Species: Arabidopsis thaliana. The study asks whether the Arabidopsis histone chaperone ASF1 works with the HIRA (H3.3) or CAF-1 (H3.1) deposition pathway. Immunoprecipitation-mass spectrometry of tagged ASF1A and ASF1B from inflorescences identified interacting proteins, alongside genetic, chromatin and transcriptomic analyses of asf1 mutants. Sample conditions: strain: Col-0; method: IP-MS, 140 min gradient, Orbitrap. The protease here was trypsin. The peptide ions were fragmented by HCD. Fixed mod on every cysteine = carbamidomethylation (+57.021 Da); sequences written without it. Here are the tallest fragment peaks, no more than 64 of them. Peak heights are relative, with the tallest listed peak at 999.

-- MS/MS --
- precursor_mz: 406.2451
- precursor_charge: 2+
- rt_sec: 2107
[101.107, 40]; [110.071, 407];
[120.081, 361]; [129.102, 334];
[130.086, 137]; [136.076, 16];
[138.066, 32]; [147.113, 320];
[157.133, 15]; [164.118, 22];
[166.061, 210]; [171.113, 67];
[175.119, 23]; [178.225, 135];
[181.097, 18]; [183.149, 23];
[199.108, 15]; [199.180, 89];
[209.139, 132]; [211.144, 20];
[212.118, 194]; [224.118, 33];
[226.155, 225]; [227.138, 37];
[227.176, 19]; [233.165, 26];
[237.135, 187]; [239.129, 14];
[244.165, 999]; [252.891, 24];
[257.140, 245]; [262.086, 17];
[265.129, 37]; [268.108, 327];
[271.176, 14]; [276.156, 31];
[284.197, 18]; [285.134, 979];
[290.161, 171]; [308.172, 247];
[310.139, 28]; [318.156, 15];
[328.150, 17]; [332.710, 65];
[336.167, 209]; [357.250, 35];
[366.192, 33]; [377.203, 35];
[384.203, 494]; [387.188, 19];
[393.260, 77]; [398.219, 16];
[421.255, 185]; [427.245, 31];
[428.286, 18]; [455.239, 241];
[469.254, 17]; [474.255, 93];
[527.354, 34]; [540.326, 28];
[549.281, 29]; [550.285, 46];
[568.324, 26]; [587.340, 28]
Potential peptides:
#1 FHVAIPK | 0.99
Elemental formula: C40H62N10O8
Calculated monoisotopic mass: 810.4752 Da
Mass error: +0.5 ppm
Precursor neutral mass: 810.476 Da
Assigned peaks:
101.107,K immonium
110.071,H immonium
120.081,F immonium
129.102,y1-H2O
130.086,y1-NH3
147.113,y1
171.113,VA internal
183.149,IP-CO internal
209.139,HV-CO internal
211.144,IP internal
226.155,y2-H2O
227.138,y2-NH3
237.135,HV internal
244.165,y2
257.140,a2
284.197,VAI internal
285.134,b2
308.172,HVA internal
332.710,y6^2
357.250,y3
366.192,b3-H2O
384.203,b3
421.255,HVAI internal
427.245,a4
428.286,y4
455.239,b4
527.354,y5
540.326,a5
568.324,b5